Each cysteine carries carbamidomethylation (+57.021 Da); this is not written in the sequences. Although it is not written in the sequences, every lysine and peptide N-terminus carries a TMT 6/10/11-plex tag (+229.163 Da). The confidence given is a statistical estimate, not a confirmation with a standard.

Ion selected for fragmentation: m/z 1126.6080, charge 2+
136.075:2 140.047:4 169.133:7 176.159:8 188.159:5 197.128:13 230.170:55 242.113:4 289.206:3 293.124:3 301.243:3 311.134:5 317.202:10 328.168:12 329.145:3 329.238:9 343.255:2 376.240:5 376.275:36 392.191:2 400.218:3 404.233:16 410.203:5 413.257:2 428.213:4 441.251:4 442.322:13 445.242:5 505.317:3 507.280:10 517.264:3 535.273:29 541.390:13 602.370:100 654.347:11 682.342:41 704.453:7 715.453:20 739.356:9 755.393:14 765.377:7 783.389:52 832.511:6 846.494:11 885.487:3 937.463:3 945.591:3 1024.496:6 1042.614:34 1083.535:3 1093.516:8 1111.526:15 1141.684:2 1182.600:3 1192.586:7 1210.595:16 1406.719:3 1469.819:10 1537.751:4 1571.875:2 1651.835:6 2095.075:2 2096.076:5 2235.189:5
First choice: SSMFTPGSSVPVMLPEK (confidence 99%)
Monoisotopic mass: 2251.1998 Da | Explained intensity: 82% | Source protein: VPS35 endosomal protein-sorting factor-like (NEMVEDRAFT_v1g167661, A7S8D2) | Organism: Nematostella vectensis | Measured neutral mass: 2251.201 Da
Matched peaks: y1 = 376.28; y2 = 505.32; y3 = 602.37; y4 = 715.45; y5 = 846.49; y7 = 1042.61; y8 = 1141.68; y12 = 1469.82; b1 = 317.20; b2 = 404.23; b3 = 535.27; b4 = 682.34; b5 = 783.39; b7 = 937.46; b8 = 1024.50; b9 = 1111.53; b10 = 1210.60; b12 = 1406.72; b13 = 1537.75; b3-H2O = 517.26; b5-H2O = 765.38; b9-H2O = 1093.52; b10-H2O = 1192.59; a1 = 289.21; a2 = 376.24; a3 = 507.28; a4 = 654.35; a5 = 755.39; a9 = 1083.54; a10 = 1182.60; VP-CO internal = 169.13; VP internal = 197.13; PGS internal = 242.11; PVM internal = 328.17; PGSS internal = 329.15; PGSSV internal = 428.21; PVML internal = 441.25; tag ion = 230.17

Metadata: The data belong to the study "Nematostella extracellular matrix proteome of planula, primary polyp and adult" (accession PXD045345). The origin of the sample is Nematostella vectensis. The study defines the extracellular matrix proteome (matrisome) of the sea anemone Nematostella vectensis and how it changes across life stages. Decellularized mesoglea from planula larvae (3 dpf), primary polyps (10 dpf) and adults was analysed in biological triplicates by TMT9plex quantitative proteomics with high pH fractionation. Sample details: material: decellularized mesoglea (extracellular matrix). Proteins were digested with trypsin. Acquired on Q Exactive.